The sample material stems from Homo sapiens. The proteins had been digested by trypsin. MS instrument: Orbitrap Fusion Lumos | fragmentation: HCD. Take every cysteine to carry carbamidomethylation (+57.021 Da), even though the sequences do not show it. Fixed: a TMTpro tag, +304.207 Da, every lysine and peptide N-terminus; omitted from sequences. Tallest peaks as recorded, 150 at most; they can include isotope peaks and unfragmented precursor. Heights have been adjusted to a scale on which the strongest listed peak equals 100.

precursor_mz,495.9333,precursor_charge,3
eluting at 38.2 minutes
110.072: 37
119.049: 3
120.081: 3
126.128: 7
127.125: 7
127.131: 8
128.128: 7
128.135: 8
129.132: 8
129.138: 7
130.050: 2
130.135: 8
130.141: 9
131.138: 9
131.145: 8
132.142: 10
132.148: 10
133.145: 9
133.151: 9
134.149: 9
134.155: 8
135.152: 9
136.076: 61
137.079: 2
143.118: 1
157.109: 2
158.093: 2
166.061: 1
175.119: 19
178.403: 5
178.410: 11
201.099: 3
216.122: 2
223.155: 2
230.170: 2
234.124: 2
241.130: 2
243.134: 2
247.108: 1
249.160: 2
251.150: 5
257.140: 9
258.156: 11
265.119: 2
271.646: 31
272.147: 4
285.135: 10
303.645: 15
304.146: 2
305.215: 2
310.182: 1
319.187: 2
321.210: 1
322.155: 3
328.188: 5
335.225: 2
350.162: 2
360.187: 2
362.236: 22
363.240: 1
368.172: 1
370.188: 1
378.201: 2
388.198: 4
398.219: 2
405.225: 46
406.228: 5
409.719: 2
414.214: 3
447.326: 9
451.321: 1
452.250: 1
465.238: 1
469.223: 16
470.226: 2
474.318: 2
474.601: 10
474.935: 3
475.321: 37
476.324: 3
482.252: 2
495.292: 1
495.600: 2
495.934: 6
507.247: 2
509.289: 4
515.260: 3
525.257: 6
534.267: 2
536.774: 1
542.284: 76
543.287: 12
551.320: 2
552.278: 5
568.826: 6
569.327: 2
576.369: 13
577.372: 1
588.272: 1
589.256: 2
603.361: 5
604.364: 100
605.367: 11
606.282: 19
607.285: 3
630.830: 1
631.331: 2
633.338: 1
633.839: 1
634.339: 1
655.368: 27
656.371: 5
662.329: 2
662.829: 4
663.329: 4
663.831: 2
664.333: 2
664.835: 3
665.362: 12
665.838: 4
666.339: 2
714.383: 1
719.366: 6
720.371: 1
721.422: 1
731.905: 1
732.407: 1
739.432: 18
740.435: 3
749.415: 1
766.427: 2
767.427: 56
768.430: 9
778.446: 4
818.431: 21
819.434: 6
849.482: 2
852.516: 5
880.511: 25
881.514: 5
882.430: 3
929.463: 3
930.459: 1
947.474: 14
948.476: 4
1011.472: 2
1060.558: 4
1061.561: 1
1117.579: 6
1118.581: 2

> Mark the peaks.
y1 +R = 175.119; y2 +M(ox) = 322.155; y3 +F = 469.223; y4 +H = 606.282; y4^2 = 303.645; y5 +L = 719.366; y5^2 = 360.187; y6 +Y = 882.430; y7 +E = 1011.472; b1 +G = 362.236; b2 +L = 475.321; b3 +E = 604.364; b4 +Y = 767.427; b5 +L = 880.511; b6^2 +H = 509.289; y1-H2O = 157.109; y1-NH3 = 158.093; y2-CH4SO = 258.156; y2-H2O = 304.146; y3-CH4SO = 405.225; y4-CH4SO = 542.284; y4-H2O = 588.272; y4-NH3 = 589.256; y4-CH4SO^2 = 271.646; y5-CH4SO = 655.368; y5-CH4SO^2 = 328.188; y6-CH4SO = 818.431; y7-CH4SO = 947.474; y8-CH4SO = 1060.558; b4-H2O = 749.415; a2 = 447.326; a3 = 576.369; a4 = 739.432; a5 = 852.516; parent-CH4SO^3 = 474.601; parent^3 = 495.934; internal LH-CO = 223.155; internal LE = 243.134; internal LH = 251.150; internal HF-CO = 257.140; internal HF = 285.135; internal LHF = 398.219; internal YLH = 414.214; H immonium = 110.072; F immonium = 120.081; Y immonium = 136.076; whole tag = 305.215; reporter = 126.128; reporter = 127.125; reporter = 127.131; reporter = 128.128; reporter = 128.135; reporter = 129.132; reporter = 129.138; reporter = 130.135; reporter = 130.141; reporter = 131.138; reporter = 131.145; reporter = 132.142; reporter = 132.148; reporter = 133.145; reporter = 133.151; reporter = 134.149; reporter = 134.155; reporter = 135.152; Y immonium 13C = 137.079; y4-CH4SO^2 13C = 272.147; b1 13C = 363.240; y3-CH4SO 13C = 406.228; y3 13C = 470.226; parent-CH4SO^3 13C = 474.935; b2 13C = 476.324; y4-CH4SO 13C = 543.287; a3 13C = 577.372; b3 13C = 605.367; y4 13C = 607.285; y5-CH4SO 13C = 656.371; y5 13C = 720.371; a4 13C = 740.435; b4 13C = 768.430; y6-CH4SO 13C = 819.434; b5 13C = 881.514; y7-CH4SO 13C = 948.476; y8-CH4SO 13C = 1061.561

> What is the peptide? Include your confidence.
GLEYLHFM(ox)R
Certainty: 0.99